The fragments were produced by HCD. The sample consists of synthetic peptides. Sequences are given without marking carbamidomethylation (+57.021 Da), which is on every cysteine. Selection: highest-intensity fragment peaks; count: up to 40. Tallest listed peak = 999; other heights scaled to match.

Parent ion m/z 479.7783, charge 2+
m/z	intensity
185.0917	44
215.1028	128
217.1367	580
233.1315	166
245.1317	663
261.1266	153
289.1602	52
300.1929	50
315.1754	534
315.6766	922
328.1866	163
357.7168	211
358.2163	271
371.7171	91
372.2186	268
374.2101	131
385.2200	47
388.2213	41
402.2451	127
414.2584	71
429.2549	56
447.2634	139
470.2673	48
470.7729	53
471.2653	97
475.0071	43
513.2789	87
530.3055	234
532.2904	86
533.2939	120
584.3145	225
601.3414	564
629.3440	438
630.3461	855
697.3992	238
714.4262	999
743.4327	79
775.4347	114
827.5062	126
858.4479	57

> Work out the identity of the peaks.
* 289.16 = y2 +NR
* 402.25 = y3 +I
* 530.31 = y4 +Q
* 601.34 = y5 +A
* 714.43 = y6 +L
* 357.72 = y6^2
* 827.51 = y7 +L
* 414.26 = y7^2
* 245.13 = b2 +ML
* 358.22 = b3 +L
* 429.25 = b4 +A
* 385.22 = y3-NH3
* 513.28 = y4-NH3
* 584.31 = y5-NH3
* 697.40 = y6-NH3
* 217.14 = a2
* 470.77 = p-H2O^2
* 471.27 = p-NH3^2

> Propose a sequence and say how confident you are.
  MLLAQINR, 99%

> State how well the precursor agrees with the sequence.
Since the calculated m/z is 479.7788, the error works out to -1.0 ppm.

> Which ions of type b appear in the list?
b2, b3 and b4.

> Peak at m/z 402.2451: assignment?
Peak m/z 402.2451 -> y3: the last 3 residues (INR), charge 1+.